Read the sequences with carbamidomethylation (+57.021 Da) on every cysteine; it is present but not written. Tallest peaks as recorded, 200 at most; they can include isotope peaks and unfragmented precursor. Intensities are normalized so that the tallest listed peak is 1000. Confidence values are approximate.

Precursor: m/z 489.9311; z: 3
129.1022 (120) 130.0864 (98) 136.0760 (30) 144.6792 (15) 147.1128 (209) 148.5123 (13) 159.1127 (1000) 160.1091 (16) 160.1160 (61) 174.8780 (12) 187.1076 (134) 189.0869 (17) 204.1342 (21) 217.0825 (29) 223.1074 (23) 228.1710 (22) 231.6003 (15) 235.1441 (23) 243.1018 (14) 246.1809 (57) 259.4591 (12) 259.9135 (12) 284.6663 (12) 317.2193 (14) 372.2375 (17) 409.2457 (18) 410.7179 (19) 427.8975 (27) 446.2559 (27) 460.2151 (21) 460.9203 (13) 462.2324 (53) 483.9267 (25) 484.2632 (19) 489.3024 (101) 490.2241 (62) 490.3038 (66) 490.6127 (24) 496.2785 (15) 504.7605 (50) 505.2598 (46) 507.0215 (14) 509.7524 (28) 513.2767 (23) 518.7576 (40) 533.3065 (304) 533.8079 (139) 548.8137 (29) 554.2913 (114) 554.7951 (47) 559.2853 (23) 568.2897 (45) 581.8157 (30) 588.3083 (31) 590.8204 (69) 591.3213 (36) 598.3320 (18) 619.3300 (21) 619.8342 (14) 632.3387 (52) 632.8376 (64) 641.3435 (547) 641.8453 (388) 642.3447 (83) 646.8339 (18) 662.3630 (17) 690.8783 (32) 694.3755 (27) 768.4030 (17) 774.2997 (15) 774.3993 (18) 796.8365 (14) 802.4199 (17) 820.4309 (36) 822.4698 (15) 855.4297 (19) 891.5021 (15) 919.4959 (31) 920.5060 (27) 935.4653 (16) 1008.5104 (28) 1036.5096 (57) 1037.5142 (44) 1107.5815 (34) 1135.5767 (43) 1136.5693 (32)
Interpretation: SVTDSRKPTSYVK
Confidence: near certain, 99%
Mods: none | Formula: C63H106N18O22 | Explained intensity: 70% | Taxon: Trichoplusia ni | Neutral mass: 1466.771 Da | Order not fixed by the main ion series: S5-R6, P8-T9
Ions assigned: y1 = 147.1128, y2 = 246.1809, y3 = 409.2457, y4 = 496.2785, y6 = 694.3755, y7 = 822.4698, y9(2+) = 533.3065, y10(2+) = 590.8204, y11(2+) = 641.3435, y11(3+) = 427.8975, y12(2+) = 690.8783, y12(3+) = 460.9203, b2 = 187.1076, y1-H2O = 129.1022, y1-NH3 = 130.0864, y2-H2O = 228.1710, y10-H2O(2+) = 581.8157, y11-H2O(2+) = 632.3387, a2 = 159.1127, parent-H2O(3+) = 483.9267, internal-TS = 189.0869, internal-TD = 217.0825, internal-SRK = 372.2375, internal-TDSR = 460.2151, imm(Y) = 136.0760, a2 iso1 = 160.1160, parent-H2O(3+) iso1 = 484.2632, y9(2+) iso1 = 533.8079, y10(2+) iso1 = 591.3213, y11-H2O(2+) iso1 = 632.8376, y11(2+) iso1 = 641.8453, y11(2+) iso2 = 642.3447

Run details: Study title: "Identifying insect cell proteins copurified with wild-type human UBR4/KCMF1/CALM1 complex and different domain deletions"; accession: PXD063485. Organism(s): Trichoplusia ni. Sample conditions: strain: High Five cells; material: purified recombinant human UBR4/KCMF1/CALM1 complex with copurified insect proteins; extract: HisTrap affinity and size-exclusion purification. Digestion: trypsin. Instrument and fragmentation method: Orbitrap Exploris 480, HCD.